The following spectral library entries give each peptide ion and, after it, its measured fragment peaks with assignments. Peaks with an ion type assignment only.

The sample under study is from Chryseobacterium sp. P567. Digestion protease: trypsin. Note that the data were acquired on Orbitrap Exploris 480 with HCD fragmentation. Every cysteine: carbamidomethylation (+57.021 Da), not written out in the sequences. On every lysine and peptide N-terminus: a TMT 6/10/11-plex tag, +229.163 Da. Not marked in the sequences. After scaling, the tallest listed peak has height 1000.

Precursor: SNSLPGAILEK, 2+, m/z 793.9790
155.08;13 internal PG
226.12;35 internal PGA
230.17;437 tag ion
289.21;47 a(1)
317.20;93 b(1)
339.20;37 internal LPGA
376.28;351 y(1)
403.25;31 a(2)
413.24;11 b(2)-H2O
431.25;109 b(2)
452.29;19 internal PGAIL
478.80;24 y(7)++
487.31;18 y(2)-H2O
490.28;130 a(3)
500.27;45 b(3)-H2O
505.32;193 y(2)
518.28;504 b(3)
581.33;32 internal PGAILE
603.37;351 a(4)
613.35;68 b(4)-H2O
618.40;209 y(3)
631.36;646 b(4)
728.41;24 b(5)
731.49;93 y(4)
784.97;128 precursor-H2O++
785.47;154 precursor-NH3++
802.52;31 y(5)
828.48;36 a(7)
856.47;166 b(7)
859.54;74 y(6)
938.59;37 y(7)-H2O
941.56;15 a(8)
956.60;1000 y(7)
969.56;151 b(8)
1069.68;64 y(8)
1082.64;92 b(9)
1156.72;63 y(9)
1183.69;17 a(10)
1211.68;71 b(10)
1253.73;13 y(10)-NH3
1270.76;60 y(10)
Certainty: 99%